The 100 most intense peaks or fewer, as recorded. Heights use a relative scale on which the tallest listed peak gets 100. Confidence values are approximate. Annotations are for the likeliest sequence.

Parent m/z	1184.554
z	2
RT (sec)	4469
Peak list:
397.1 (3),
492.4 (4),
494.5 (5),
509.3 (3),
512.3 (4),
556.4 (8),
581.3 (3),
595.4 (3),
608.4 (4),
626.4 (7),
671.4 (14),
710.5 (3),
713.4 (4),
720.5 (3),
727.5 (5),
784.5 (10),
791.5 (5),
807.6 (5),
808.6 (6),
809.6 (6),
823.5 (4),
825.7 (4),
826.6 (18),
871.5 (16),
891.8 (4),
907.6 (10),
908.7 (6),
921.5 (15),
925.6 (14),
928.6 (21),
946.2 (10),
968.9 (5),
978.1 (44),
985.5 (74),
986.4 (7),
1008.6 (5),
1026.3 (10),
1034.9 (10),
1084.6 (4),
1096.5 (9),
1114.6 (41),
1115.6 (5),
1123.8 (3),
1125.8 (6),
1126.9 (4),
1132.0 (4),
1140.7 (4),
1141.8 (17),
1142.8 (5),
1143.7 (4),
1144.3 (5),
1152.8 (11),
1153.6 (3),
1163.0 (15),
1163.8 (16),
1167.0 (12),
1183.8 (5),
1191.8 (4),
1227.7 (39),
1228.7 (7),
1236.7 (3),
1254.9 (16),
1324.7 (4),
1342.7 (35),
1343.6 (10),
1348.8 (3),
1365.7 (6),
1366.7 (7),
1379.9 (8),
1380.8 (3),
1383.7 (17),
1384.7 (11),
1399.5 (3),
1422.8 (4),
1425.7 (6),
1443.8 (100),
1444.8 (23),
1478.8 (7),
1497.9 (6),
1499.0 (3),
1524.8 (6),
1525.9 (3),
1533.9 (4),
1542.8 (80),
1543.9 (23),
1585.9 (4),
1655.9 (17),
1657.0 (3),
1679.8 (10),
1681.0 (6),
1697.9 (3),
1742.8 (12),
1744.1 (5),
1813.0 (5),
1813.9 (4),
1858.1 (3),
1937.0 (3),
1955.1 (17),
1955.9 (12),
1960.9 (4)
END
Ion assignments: {"556.4": "y4", "671.4": "y5 +D", "784.5": "y6 +I", "871.5": "y7 +S", "928.6": "y8 +G", "985.5": "y9 +G", "1114.6": "y10 +E", "1227.7": "y11 +L", "1342.7": "y12 +D", "1443.8": "y13 +T", "1542.8": "y14 +V", "1655.9": "y15 +I", "1742.8": "y16 +S", "1955.1": "y18 +PD", "978.1": "y18^2", "626.4": "b6", "713.4": "b7 +S", "826.6": "b8 +I", "925.6": "b9 +V", "1141.8": "b11 +TD", "1254.9": "b12 +L", "1383.7": "b13 +E", "1497.9": "b15 +GG", "1697.9": "b17 +SI", "1813.0": "b18 +D", "1096.5": "y10-H2O", "1324.7": "y12-H2O", "1425.7": "y13-H2O", "1524.8": "y14-H2O", "1937.0": "y18-H2O", "494.5": "b5-NH3", "608.4": "b6-H2O", "808.6": "b8-H2O", "809.6": "b8-NH3", "907.6": "b9-H2O", "1008.6": "b10-H2O", "1236.7": "b12-H2O", "1365.7": "b13-H2O", "1422.8": "b14-H2O", "1679.8": "b17-H2O", "908.7": "b9-H2O 13C", "986.4": "y9 13C", "1115.6": "y10 13C", "1142.8": "b11 13C", "1228.7": "y11 13C", "1343.6": "y12 13C", "1384.7": "b13 13C", "1444.8": "y13 13C", "1499.0": "b15 13C", "1543.9": "y14 13C", "1657.0": "y15 13C", "1813.9": "b18 13C", "1955.9": "y18 13C"}
Interpretation: VEANPDSIVTDLEGGSIDM(ox)YAR
P(correct): 99%
Share of listed intensity explained: 76%
Bonds covered: 14 of 21
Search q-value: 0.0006
Organism: Butyrivibrio fibrisolvens
Precursor neutral mass: 2367.093 Da
Order taken from the database: V1-N4, P5-D6, M19-R22

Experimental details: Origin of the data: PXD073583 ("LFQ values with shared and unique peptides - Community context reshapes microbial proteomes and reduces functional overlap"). Synthetic consortia of gut-derived bacteria were grown as single cultures, pairwise cultures and four-member communities in YCFA medium with wheat straw fiber or fructose as the carbon source. Proteomes of cell pellets and supernatants were profiled to test how community partners, versus carbon source, shape each species' protein abundance and functional overlap. Cell pellets sonicated, proteins separated by SDS-PAGE with in-gel digestion, or S-Trap plus basic pH reversed-phase fractionation for pairwise pellets; supernatants enriched with StrataClean beads then gel. C18 nanoLC, CID data-dependent MS/MS on LTQ Orbitrap, Velos Pro or Elite. Conditions of this sample: medium: YCFA medium. Proteins were proteolysed with trypsin. Fragmentation by CID. The fragment scans are low resolution (about ±0.5 m/z).